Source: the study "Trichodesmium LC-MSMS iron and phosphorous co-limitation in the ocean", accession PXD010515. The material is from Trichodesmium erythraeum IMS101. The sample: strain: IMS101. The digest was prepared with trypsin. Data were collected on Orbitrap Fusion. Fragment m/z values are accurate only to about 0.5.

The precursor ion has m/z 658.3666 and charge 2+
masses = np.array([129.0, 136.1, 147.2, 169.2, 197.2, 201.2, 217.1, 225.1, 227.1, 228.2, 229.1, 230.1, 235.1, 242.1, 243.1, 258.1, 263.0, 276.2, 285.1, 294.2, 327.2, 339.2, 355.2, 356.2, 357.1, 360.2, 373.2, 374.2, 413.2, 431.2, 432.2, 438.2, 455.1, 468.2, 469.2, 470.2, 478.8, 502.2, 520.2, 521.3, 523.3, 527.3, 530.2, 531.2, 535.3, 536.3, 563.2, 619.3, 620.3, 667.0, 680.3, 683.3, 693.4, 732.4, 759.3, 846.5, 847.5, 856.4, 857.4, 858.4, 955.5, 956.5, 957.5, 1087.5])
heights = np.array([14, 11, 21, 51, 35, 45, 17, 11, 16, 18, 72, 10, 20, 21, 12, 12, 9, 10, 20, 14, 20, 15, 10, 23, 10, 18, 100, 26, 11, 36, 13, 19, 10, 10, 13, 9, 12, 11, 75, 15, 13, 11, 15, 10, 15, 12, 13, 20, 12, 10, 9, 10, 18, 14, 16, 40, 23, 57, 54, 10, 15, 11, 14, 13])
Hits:
#1 VEIQNIVFPEK (high, 99%)
Formula: C61H98N14O18 | Precursor mass error: +0.2 ppm | Bond coverage: 8 of 10 | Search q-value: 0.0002 | Protein: SPFH domain, Band 7 family protein (Tery_4181, Q10X38) | Residues: 159-169 | Observed mass: 1314.719 Da | Residues whose order the peaks leave open: V1-E2, I3-Q4
Identified fragments: y1 147.2; y2 276.2; y3 373.2; y4 520.2; y5 619.3; y6 732.4; y7 846.5; y9 1087.5; b2 229.1; y1-H2O 129.0; y2-H2O 258.1; y3-H2O 355.2; y3-NH3 356.2; y8-NH3 957.5; b6-NH3 680.3; a2 201.2; y3 M+1 374.2; y4 M+1 521.3; y7 M+1 847.5